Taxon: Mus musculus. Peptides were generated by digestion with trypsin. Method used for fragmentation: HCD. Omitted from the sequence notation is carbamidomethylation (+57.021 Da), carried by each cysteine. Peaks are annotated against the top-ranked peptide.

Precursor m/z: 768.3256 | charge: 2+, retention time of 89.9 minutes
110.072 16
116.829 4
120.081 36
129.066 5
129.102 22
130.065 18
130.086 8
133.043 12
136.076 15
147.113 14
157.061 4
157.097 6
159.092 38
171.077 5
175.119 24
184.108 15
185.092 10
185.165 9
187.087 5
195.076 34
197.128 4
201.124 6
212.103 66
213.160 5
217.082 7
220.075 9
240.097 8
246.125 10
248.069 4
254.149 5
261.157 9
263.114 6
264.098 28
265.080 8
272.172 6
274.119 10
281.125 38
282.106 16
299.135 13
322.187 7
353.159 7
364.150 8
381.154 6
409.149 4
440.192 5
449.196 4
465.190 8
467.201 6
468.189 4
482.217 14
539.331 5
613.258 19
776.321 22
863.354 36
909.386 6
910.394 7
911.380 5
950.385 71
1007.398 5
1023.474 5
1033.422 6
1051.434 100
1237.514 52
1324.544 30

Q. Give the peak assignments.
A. 175.119 y1+ | 322.187 y2+ | 482.217 y3+ | 613.258 y4+ | 776.321 y5+ | 863.354 y6+ | 950.385 y7+ | 1051.434 y8+ | 1237.514 y9+ | 1324.544 y10+ | 212.103 b2+ | 299.135 b3+ | 465.190 y3-NH3+ | 1033.422 y8-H2O+ | 195.076 b2-NH3+ | 281.125 b3-H2O+ | 282.106 b3-NH3+ | 467.201 b4-H2O+ | 468.189 b4-NH3+ | 184.108 a2+ | 157.097 internal-PS-CO | 185.092 internal-PS | 246.125 internal-SW-CO | 274.119 internal-SW | 120.081 imm F | 133.043 imm C(cam) | 136.076 imm Y | 159.092 imm W

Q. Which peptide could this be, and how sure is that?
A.
#1 NPSWTSSYMCFR (very high, 99%)

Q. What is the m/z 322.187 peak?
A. The peak at m/z 322.187 is y2+: the last 2 residues (FR), charge 1+.